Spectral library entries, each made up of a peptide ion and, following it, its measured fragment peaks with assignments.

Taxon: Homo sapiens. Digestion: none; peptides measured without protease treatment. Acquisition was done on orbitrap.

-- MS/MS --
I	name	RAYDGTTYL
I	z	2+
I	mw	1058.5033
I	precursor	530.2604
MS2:
74.060=7 = imm T
84.045=1
86.097=24 = imm L/I
91.055=1
102.056=1
110.072=2
119.049=2
120.081=4
129.102=2
132.102=17 = y1
136.076=100 = imm Y
167.082=2
182.082=2
201.124=4
218.338=3
237.124=6 = int. TY-28
265.118=2 = int. TY
295.166=16 = y2
331.099=3
334.145=2
481.699=2
506.237=14 = b4
563.260=5 = b5
620.283=2
636.310=2 = a6
646.294=8 = b6-18
664.307=8 = b6
693.340=2
703.320=2
720.343=1
721.329=14
729.337=4
737.358=14 = a7
747.340=35 = b7-18
765.354=37 = b7
864.406=1
884.393=2
900.420=13 = a8
928.419=11 = b8
ID confidence: almost certain, 99%

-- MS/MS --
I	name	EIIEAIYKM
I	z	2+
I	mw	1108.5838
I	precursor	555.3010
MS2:
84.045=3 = imm E-18
84.082=10 = imm K-17
84.160=1
86.097=100 = imm L/I
87.056=2
102.056=8 = a1
104.053=2 = imm M
105.066=5
110.071=3
112.088=2
120.081=19
129.066=6
129.102=44
136.076=25 = imm Y
145.065=1
145.897=2
150.058=4 = y1
165.055=2
166.086=2
182.081=7
187.108=13
197.129=15
201.087=6 = int. EA
201.124=6
215.139=57 = a2
216.098=2
218.284=11
219.151=2
225.125=3 = b2-18
243.134=28 = b2
278.153=25 = y2
292.166=27 = int. YK
296.162=2 = int. IEA-18
306.043=2
310.212=2
314.173=20 = int. IEA
338.208=8 = b3-18
399.259=2
415.128=4
427.256=3 = int. IIEA
429.199=4
441.217=18 = y3
443.136=3
445.140=18
467.251=7 = b4-18
473.133=9
549.309=2
606.331=5
625.338=16 = y5
636.347=24
685.290=3
754.375=16 = y6
756.363=10
782.293=4
784.356=9
867.463=10 = y7
894.396=13
ID confidence: almost certain, 99%

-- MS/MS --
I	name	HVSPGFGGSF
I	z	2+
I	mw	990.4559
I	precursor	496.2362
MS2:
72.082=57 = imm V
74.061=14
84.045=12
84.082=7
84.353=4
86.097=100
101.071=8
102.056=7
104.053=7
110.072=20 = imm H
120.081=81 = imm F
129.066=4
129.103=13
130.087=6
132.102=5
136.076=14
139.124=17
145.061=5 = int. GS
154.159=5
166.062=3
166.087=76 = y1
175.108=9
182.082=6
183.114=5
185.093=6 = int. SP
197.129=10
201.124=8
203.103=12
207.113=5
209.141=18 = a2
215.139=8
216.099=3
218.417=9
228.135=6
229.119=9
235.108=13 = y2-18
235.166=8
237.135=21 = b2
251.151=11
253.119=22 = y2
276.145=13
284.160=5 = int. VSP
292.128=12 = y3-18
294.145=3
306.156=4 = b3-18
324.167=13 = b3
329.101=6
338.182=11
349.151=10 = y4-18
411.229=4
417.199=8
421.274=4
468.313=7
478.242=18 = b5
479.282=4
534.302=11
597.311=4 = a6
625.308=14 = b6
654.438=10
682.334=4 = b7
739.350=12 = b8
808.377=4 = b9-18
810.494=4
826.384=4 = b9
ID confidence: almost certain, 99%

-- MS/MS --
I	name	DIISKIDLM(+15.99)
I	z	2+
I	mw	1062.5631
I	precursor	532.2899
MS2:
74.061=2
84.045=3
84.082=6 = imm K-17
84.341=1
86.097=48 = imm L/I
89.060=5
102.055=4 = y1-64
104.053=7 = imm M
110.072=2
115.087=1
120.081=22
129.103=12
132.102=3
133.087=5
136.076=6
141.103=2
143.081=2
145.086=2
147.040=1
156.102=3
165.055=1
166.087=13
173.082=2
173.129=2
176.107=6
182.082=5
183.115=5
186.124=2
187.108=2
189.088=3
197.128=2
200.139=1
201.124=100 = a2
207.114=2
215.138=4 = y2-64
220.804=2
221.129=4
229.119=20 = b2
231.113=2
243.133=1
253.119=8
279.139=1 = y2
329.217=4 = int. ISK
331.100=13
342.206=2 = b3
394.162=1 = y3
431.262=4
442.303=4 = int. IISK
444.244=4 = int. SKID
507.248=4 = y4
557.331=9 = b5
571.341=1
600.384=1
635.345=5 = y5
670.411=6 = b6
715.407=4
722.375=18 = y6
771.462=2 = y7-64
777.462=2
790.447=4
814.476=6
835.465=15 = y7
836.458=3
921.479=2
ID confidence: almost certain, 99%

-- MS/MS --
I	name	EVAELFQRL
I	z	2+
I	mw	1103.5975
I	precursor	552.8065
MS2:
84.044=11 = imm E-18
86.097=23 = imm L/I
101.071=4 = imm Q
102.056=26 = a1
108.772=1
114.064=1
120.081=22 = imm F
129.102=4
132.102=1 = y1
136.076=3
138.092=2
145.795=2
149.717=1
155.082=2
156.102=2
166.087=3
171.114=1 = int. VA
173.092=8 = int. AE-28
182.081=1
183.113=33
187.108=3
201.088=48 = int. AE
201.123=96 = a2
205.969=1
211.108=12 = b2-18
215.139=2 = int. EL-28
218.279=2
218.304=4
224.400=1
229.119=23 = b2
233.164=1
243.135=2 = int. EL
254.149=8
282.144=18 = b3-18
288.123=2
288.203=14 = y2
297.149=1
300.156=6 = b3
304.380=2
314.171=5 = int. AEL
324.130=1
399.235=3 = y3-17
411.186=13 = b4-18
416.263=22 = y3
429.201=2 = b4
450.247=2
545.310=2
563.330=96 = y4
676.415=78 = y5
692.369=2
763.412=9
787.446=13 = y6-18
805.457=41 = y6
858.467=3
876.490=100 = y7
1091.601=4
ID confidence: almost certain, 99%